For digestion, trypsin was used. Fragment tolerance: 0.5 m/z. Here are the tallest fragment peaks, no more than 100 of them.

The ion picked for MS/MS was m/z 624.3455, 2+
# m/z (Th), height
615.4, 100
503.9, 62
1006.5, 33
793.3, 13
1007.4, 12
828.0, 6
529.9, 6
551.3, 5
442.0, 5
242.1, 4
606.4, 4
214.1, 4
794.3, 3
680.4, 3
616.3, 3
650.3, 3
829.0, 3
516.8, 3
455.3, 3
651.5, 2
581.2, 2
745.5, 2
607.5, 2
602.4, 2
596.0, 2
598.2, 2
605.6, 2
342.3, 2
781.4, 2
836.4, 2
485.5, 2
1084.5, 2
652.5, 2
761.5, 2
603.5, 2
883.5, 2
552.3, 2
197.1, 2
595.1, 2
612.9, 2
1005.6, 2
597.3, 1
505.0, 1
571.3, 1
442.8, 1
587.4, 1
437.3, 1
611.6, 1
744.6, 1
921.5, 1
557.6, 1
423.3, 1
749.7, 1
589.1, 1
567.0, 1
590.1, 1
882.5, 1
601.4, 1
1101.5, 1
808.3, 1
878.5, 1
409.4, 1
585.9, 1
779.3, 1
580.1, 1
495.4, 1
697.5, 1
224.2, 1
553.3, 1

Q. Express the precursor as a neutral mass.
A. 1246.676 Da, from (m/z − 1.00728) × 2.

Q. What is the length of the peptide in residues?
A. Its length is 10 residues.

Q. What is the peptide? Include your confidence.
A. QIPQMVQLYK (prob. 99%)

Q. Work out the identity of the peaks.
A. 214.1: a2, 242.1: b2, 455.3: y7²⁺, 503.9: y8²⁺, 551.3: y4, 552.3: y4 M+1, 581.2: b5-NH3, 598.2: b5, 615.4: p-H2O²⁺, 650.3: y5, 680.4: b6-NH3, 1006.5: y8, 1007.4: y8 M+1

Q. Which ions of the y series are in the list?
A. y4, y5, y7 and y8.